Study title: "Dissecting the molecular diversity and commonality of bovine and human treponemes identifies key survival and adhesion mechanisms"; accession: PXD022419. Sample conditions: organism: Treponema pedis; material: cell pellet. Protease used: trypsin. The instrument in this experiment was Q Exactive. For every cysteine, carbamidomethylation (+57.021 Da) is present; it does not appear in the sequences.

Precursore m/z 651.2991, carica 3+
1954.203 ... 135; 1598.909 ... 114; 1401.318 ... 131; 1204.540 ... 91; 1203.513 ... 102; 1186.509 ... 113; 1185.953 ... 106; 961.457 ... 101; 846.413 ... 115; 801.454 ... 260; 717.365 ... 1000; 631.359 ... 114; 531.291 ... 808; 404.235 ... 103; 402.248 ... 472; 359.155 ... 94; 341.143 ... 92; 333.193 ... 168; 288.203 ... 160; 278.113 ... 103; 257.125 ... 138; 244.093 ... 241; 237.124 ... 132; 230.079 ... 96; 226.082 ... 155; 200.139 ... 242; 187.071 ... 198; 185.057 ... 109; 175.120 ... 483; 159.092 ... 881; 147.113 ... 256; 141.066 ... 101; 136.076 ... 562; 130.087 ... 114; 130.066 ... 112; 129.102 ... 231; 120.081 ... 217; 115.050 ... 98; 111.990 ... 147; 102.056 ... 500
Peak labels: 102.056 (immonium E); 115.050 (internal-GG); 136.076 (immonium Y); 159.092 (immonium W); 175.120 (y1); 187.071 (internal-GE); 226.082 (internal-EN-H2O); 244.093 (internal-EN); 278.113 (internal-YN); 288.203 (y2); 341.143 (b4-H2O); 359.155 (b4); 402.248 (y3); 531.291 (y4); 717.365 (y5); 846.413 (y6); 1186.509 (y10-NH3)
Top hit: AGETYNIGGENEWENIR (very likely, 90%)
Formula: C83H122N24O31
Calculated monoisotopic mass: 1950.8708 Da
Precursor mass error: +2.4 ppm
Bonds covered: 7 of 16
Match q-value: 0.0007
Order not fixed by the main ion series: A1-T4, Y5-N11